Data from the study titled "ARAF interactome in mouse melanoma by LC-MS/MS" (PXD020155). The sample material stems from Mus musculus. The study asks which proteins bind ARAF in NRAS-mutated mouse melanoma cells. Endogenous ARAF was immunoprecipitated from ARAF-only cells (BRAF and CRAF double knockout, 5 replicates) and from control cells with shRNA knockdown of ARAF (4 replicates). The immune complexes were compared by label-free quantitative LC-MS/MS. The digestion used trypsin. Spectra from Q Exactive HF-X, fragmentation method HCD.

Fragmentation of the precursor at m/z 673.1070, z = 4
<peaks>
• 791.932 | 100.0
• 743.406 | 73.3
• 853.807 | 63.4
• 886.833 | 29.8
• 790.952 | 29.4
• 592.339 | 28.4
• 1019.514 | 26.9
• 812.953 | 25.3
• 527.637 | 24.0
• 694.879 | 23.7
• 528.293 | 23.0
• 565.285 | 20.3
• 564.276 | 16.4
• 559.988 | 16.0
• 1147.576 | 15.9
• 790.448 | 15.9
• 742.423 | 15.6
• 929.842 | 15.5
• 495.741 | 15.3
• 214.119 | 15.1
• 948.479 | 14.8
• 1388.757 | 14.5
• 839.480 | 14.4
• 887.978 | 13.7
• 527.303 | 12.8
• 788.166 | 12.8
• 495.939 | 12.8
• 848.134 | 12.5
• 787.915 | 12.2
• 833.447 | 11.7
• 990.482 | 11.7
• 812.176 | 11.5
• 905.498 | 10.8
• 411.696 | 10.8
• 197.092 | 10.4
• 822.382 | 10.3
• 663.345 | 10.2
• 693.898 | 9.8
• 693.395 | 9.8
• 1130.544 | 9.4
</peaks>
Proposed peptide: QQHQTQAVSVPPPGLESFSSLAKPR
Estimated confidence: 60%
Neutral mass: 2688.399 Da
Assigned peaks: [(791.932, "y15(2+)"), (743.406, "y14(2+)"), (694.879, "y13(2+)"), (528.293, "y15(3+)"), (495.741, "b9-H2O(2+)"), (1388.757, "y13"), (495.939, "y14(3+)"), (990.482, "b9-H2O"), (411.696, "b7(2+)"), (822.382, "b7")]